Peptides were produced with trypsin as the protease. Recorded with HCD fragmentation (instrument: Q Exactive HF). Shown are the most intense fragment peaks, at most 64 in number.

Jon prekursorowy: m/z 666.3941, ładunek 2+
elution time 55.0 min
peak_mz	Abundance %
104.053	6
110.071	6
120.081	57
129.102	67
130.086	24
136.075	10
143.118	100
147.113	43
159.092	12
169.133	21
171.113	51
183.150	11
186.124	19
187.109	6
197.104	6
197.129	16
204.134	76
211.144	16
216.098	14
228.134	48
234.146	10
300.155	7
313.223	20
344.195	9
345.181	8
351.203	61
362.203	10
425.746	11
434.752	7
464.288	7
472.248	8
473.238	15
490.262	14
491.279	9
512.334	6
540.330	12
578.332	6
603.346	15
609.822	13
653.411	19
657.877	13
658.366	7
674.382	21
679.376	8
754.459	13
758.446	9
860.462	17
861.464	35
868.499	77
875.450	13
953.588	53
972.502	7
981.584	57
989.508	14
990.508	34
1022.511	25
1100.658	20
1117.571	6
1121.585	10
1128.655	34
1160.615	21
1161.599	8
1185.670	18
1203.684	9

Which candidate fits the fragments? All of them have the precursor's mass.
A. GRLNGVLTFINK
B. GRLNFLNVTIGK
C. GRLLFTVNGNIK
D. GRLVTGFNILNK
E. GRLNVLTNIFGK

E
Matching the b and y ions to the spectrum gives 2 for A, 5 for B, 2 for C, 2 for D and 14 for E.

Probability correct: 0.99
Labelled peaks: 147.11 y1, 204.13 y2, 351.20 y3, 464.29 y4, 578.33 y5, 679.38 y6, 540.33 b5, 653.41 b6, 754.46 b7, 868.50 b8, 434.75 b8 2+, 981.58 b9, 1128.66 b10, 1185.67 b11, 129.10 y1-H2O, 130.09 y1-NH3, 186.12 y2-H2O, 187.11 y2-NH3, 1100.66 y10-H2O, 197.10 b2-NH3, 425.75 b8-H2O 2+, 512.33 a5, 953.59 a9, 657.88 p-NH3 2+, 216.10 int. TN, 228.13 int. LN, 120.08 immonium F